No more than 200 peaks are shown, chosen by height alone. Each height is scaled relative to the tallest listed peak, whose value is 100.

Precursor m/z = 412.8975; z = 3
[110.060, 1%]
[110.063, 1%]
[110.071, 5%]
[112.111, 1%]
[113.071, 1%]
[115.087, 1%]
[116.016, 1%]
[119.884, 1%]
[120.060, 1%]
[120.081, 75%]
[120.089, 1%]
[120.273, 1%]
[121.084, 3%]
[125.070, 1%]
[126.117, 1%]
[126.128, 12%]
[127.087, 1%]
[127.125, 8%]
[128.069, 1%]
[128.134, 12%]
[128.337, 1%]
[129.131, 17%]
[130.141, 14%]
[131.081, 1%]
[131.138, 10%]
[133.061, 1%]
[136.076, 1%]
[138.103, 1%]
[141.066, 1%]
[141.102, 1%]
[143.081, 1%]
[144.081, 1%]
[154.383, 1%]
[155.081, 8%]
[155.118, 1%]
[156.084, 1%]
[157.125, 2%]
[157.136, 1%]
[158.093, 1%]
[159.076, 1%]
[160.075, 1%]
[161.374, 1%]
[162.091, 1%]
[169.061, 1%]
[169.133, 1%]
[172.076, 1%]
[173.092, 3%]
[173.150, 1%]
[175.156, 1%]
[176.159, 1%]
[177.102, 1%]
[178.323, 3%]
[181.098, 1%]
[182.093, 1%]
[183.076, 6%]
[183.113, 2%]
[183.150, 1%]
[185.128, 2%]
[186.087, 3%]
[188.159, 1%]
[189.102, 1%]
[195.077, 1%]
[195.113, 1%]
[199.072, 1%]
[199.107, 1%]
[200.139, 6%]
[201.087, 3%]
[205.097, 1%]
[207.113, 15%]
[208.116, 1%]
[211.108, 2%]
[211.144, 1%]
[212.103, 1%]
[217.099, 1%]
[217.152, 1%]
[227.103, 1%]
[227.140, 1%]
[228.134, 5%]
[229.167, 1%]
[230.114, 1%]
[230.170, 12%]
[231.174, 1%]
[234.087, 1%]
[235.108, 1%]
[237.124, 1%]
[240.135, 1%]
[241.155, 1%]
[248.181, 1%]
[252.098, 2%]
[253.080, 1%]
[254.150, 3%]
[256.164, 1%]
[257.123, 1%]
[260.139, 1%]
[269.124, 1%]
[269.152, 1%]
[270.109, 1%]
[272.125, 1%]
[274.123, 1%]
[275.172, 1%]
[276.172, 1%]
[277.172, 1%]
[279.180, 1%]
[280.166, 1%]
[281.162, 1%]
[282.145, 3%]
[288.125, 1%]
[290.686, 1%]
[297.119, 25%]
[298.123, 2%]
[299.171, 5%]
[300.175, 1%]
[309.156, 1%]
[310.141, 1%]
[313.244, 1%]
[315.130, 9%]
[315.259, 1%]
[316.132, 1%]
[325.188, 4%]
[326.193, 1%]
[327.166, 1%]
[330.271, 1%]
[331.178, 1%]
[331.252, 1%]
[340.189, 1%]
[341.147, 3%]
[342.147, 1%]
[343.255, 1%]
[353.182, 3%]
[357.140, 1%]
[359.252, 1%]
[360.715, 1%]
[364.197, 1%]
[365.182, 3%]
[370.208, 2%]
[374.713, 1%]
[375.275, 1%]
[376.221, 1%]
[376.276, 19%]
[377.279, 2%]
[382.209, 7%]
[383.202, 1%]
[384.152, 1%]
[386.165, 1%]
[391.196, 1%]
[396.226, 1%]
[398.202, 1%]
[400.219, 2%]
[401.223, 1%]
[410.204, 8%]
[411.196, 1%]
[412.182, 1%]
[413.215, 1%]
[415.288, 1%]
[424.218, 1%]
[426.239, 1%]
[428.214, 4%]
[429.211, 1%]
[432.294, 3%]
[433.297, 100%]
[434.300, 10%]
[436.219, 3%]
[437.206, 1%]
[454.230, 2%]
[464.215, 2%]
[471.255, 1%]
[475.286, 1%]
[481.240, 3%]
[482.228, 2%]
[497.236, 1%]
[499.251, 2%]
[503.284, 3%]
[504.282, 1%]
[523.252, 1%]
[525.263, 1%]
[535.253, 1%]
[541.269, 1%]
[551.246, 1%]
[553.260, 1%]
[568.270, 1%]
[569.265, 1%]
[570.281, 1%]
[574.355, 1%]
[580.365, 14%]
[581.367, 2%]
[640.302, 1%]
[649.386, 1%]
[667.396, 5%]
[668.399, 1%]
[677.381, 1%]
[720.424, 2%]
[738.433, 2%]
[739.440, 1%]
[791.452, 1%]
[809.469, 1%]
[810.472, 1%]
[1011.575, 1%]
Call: EANLAASFGK[TMT6plex], 0.99
Elemental formula: C52[13C]4H90N13[15N]O17
Monoisotopic mass: 1235.6713 Da
Precursor error: -0.5 ppm
Share of listed intensity explained: 78%
Bonds covered: 8 of 9
Taxon: Homo sapiens
Observed mass: 1235.671 Da
Order not fixed by the main ion series: E1-A2
Ions assigned: 433.297 (y2); 120.081 (Imm-F); 297.119 (b3-H2O); 376.276 (y1); 129.131 (tag reporter); 207.113 (int SF-CO); 130.141 (tag reporter); 580.365 (y3); 128.134 (tag reporter); 126.128 (tag reporter); 230.170 (whole tag); 434.300 (y2 isotope); 131.138 (tag reporter); 315.130 (b3); 410.204 (b4-H2O); 127.125 (tag reporter); 183.076 (b2-H2O); 200.139 (int NL-CO); 667.396 (y4); 299.171 (int ANL); 228.134 (int NL); 428.214 (b4); 186.087 (int AN); 121.084 (Imm-F isotope); 481.240 (b5-H2O); 173.092 (a2); 201.087 (b2); 400.219 (a4); 581.367 (y3 isotope); 499.251 (b5); 298.123 (b3-H2O isotope); 720.424 (y5-H2O); 738.433 (y5); 185.128 (int LA); 377.279 (y1 isotope); 482.228 (b5-NH3); 370.208 (int ANLA); 290.686 (y3++); 649.386 (y4-H2O); 141.066 (int AS-H2O); 230.114 (int AAS); 115.087 (int AA-CO); 668.399 (y4 isotope); 212.103 (int AAS-H2O); 143.081 (int AA); 208.116 (int SF-CO isotope); 159.076 (int AS); 177.102 (int FG-CO); 471.255 (a5); 415.288 (y2-H2O); 316.132 (b3 isotope); 231.174 (whole tag isotope); 235.108 (int SF); 809.469 (y6); 205.097 (int FG); 553.260 (b6-NH3); 217.152 (y2++); 158.093 (int AN-CO); 401.223 (a4 isotope); 739.440 (y5 isotope); 256.164 (int LAA); 360.715 (y5-H2O++); 300.175 (int ANL isotope); 131.081 (int AS-CO); 217.099 (int SF-H2O); 810.472 (y6 isotope); 359.252 (y1-NH3); 126.117 (tag reporter)

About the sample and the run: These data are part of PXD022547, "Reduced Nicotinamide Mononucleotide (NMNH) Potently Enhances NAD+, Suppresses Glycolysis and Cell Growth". Organism: Homo sapiens. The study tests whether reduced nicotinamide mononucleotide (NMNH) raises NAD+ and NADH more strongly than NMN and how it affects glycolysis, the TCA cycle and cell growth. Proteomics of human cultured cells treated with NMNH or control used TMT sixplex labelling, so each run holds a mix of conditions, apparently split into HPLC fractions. The sample: material: cultured cells. The sample was digested using trypsin. Fragmentation: HCD; instrument: Orbitrap Fusion Lumos.